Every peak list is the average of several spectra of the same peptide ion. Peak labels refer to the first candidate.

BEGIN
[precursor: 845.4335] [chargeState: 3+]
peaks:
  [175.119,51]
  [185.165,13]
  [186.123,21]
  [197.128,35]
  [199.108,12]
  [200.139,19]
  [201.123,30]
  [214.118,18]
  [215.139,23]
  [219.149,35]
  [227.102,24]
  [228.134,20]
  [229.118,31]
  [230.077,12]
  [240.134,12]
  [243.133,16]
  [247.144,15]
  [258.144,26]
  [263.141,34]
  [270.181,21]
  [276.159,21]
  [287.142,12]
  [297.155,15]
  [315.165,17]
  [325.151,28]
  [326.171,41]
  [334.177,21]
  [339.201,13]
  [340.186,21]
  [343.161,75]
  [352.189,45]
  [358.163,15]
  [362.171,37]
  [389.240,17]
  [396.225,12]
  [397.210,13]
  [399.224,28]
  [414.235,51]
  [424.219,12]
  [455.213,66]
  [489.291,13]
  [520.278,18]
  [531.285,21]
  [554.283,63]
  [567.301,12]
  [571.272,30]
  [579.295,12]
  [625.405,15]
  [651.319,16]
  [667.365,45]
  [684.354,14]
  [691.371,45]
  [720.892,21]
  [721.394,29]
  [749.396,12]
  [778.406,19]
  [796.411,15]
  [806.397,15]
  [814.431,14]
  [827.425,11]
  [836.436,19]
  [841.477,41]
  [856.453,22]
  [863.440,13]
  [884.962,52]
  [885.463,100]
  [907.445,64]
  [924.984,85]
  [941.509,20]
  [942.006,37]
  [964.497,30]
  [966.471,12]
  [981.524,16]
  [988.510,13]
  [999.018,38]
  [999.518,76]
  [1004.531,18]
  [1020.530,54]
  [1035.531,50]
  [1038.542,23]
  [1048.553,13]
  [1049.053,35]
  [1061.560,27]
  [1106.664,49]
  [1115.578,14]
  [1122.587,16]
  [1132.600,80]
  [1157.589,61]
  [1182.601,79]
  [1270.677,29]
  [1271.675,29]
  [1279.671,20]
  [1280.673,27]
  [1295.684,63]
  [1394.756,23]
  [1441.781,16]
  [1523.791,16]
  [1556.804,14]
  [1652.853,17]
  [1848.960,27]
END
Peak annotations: 175.119 = y1; 489.291 = y3; 691.371 = y5; 806.397 = y6; 907.445 = y7; 1020.530 = y8; 1157.589 = y9; 579.295 = y9 2+; 1270.677 = y10; 720.892 = y12 2+; 778.406 = y13 2+; 856.453 = y15 2+; 884.962 = y16 2+; 941.509 = y17 2+; 999.018 = y18 2+; 1048.553 = y19 2+; 814.431 = b16 2+; 721.394 = y12 2+ M+1; 885.463 = y16 2+ M+1; 942.006 = y17 2+ M+1; 999.518 = y18 2+ M+1; 1271.675 = y10 M+1
Sequences that fit: {"YGAFVDLGGVDGLLHITDMAWKR": "high"}
Formula: C116H176N30O32S | Matched intensity: 28% | Cleavages seen: 15 of 22 | From protein: Small ribosomal subunit protein bS1 (rpsA, P0AG67) | Protein positions: 205-227 | Residues the ladder does not order: Y1-F4, G9-V10, G12-L13, M19-A20, W21-K22

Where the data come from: The sample was taken from Escherichia coli. The method of fragmentation was HCD.